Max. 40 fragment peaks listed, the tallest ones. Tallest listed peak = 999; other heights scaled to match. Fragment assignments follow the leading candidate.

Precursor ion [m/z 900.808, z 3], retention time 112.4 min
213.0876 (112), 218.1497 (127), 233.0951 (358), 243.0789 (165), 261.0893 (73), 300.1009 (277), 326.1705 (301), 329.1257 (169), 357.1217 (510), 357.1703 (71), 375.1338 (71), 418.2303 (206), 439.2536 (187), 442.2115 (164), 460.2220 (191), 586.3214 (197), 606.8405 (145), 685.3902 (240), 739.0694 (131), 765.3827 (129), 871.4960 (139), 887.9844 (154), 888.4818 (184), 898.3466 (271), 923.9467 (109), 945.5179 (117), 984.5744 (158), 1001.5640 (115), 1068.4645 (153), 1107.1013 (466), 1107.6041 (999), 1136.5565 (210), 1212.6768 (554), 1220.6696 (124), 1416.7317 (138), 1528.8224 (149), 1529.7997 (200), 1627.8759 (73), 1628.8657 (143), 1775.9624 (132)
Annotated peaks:
y2 218.1497
y4 418.2303
y14 1528.8224
y15 1627.8759
y16 2+ 887.9844
y20 2+ 1107.1013
y23 2+ 1220.6696
b2 261.0893
b4 375.1338
b2-H2O 243.0789
b3-H2O 300.1009
b4-H2O 357.1217
a2 233.0951
int LPD 326.1705
int LPDL 439.2536
int PDLLF 586.3214
int PDLLFV 685.3902
y16 2+ isotope 888.4818
y20 2+ isotope 1107.6041
Sequences that fit:
* EMGGLPDLLFVIDVNKEDLAIAEAK, 90%
Elemental formula: C121H198N28O39S | Share of listed intensity explained: 58% | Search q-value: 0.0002 | Neutral mass: 2699.402 Da

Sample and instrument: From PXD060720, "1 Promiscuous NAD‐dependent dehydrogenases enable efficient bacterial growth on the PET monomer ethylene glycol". This sample is of Paracoccus denitrificans SD1 origin. Recorded for this sample: material: cells. The proteins underwent trypsin digestion. Instrument = Orbitrap Exploris 480; fragmentation = HCD.